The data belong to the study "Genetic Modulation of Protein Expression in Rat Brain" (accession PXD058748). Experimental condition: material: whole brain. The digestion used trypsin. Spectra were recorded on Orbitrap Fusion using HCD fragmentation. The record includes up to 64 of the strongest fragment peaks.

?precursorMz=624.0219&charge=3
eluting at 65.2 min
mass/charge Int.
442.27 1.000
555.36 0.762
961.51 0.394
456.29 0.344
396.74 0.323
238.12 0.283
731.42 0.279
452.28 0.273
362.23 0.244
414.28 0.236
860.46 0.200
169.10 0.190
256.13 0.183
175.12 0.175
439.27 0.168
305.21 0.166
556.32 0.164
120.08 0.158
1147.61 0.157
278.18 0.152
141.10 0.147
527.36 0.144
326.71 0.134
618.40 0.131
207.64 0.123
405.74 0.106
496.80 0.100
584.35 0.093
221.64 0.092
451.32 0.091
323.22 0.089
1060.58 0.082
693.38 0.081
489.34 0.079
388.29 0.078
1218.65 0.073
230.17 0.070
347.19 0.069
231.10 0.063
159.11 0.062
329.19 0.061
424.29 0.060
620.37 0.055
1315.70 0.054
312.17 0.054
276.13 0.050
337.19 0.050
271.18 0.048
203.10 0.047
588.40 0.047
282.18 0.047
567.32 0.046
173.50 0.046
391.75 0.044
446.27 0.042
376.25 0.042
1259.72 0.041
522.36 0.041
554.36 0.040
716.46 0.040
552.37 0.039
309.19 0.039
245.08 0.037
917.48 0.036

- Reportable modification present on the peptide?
  Modified: yes (a TMTpro tag on the N-terminus).

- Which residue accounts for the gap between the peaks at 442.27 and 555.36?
  The spacing comes out at 113.09. That corresponds to leucine or isoleucine (L/I), residue mass 113.08.

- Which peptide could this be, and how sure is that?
  [TMTpro]-HLPASVTEFQPALR
Confidence: confident
Other possibilities: none

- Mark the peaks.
  120.08  imm F
141.10  PA-CO internal
169.10  PA internal
175.12  y1
203.10  TE-CO internal
221.64  b1 2+
231.10  TE internal
238.12  PAS-H2O internal
256.13  PAS internal
271.18  y2-NH3
276.13  FQ internal
278.18  b2 2+
282.18  LPA internal
305.21  whole tag
326.71  b3 2+
362.23  b4 2+
396.74  b5-H2O 2+
405.74  b5 2+
414.28  a1
439.27  y4-NH3
442.27  b1
446.27  b6-H2O 2+
456.29  y4
496.80  b7-H2O 2+
527.36  a2
555.36  b2
567.32  y5-NH3
584.35  y5
731.42  y6
860.46  y7
961.51  y8
1060.58  y9
1147.61  y10
1218.65  y11
1315.70  y12

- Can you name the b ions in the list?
  b1, b2, b3, b4 and b5.

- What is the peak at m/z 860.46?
  m/z 860.46 is due to y7, that is, the last 7 residues (EFQPALR), charge 1+.